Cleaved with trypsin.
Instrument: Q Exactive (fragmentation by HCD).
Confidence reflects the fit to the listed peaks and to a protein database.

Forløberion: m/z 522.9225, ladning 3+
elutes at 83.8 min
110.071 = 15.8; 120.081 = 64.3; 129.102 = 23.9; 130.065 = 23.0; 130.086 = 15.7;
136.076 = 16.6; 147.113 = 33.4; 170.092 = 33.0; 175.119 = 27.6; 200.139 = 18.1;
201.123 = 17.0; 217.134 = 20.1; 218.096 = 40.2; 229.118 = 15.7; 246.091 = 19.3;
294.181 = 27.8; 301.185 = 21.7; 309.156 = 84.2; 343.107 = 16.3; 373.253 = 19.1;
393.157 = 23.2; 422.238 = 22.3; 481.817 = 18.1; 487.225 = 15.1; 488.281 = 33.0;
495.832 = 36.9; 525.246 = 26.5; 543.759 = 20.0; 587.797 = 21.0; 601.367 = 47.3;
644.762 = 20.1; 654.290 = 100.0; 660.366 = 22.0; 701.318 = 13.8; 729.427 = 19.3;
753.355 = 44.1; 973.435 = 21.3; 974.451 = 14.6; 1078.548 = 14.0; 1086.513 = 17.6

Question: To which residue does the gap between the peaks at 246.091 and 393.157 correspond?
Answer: Observed 147.066, residue mass 147.068, matched to phenylalanine (F).

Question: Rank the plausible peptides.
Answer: NMFPPNLVEAC[+57.0215]FK
Match probability: 0.99

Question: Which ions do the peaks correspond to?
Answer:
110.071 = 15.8 unassigned; 120.081 = 64.3 imm. F; 129.102 = 23.9 y1-H2O+; 130.065 = 23.0 unassigned; 130.086 = 15.7 y1-NH3+;
136.076 = 16.6 unassigned; 147.113 = 33.4 y1+; 170.092 = 33.0 unassigned; 175.119 = 27.6 unassigned; 200.139 = 18.1 unassigned;
201.123 = 17.0 unassigned; 217.134 = 20.1 unassigned; 218.096 = 40.2 a2+; 229.118 = 15.7 unassigned; 246.091 = 19.3 b2+;
294.181 = 27.8 y2+; 301.185 = 21.7 unassigned; 309.156 = 84.2 int(PPN); 343.107 = 16.3 unassigned; 373.253 = 19.1 unassigned;
393.157 = 23.2 b3+; 422.238 = 22.3 int(PPNL); 481.817 = 18.1 unassigned; 487.225 = 15.1 unassigned; 488.281 = 33.0 unassigned;
495.832 = 36.9 unassigned; 525.246 = 26.5 y4+; 543.759 = 20.0 unassigned; 587.797 = 21.0 y10++; 601.367 = 47.3 unassigned;
644.762 = 20.1 unassigned; 654.290 = 100.0 y5+; 660.366 = 22.0 unassigned; 701.318 = 13.8 b6+; 729.427 = 19.3 unassigned;
753.355 = 44.1 y6+; 973.435 = 21.3 unassigned; 974.451 = 14.6 unassigned; 1078.548 = 14.0 unassigned; 1086.513 = 17.6 unassigned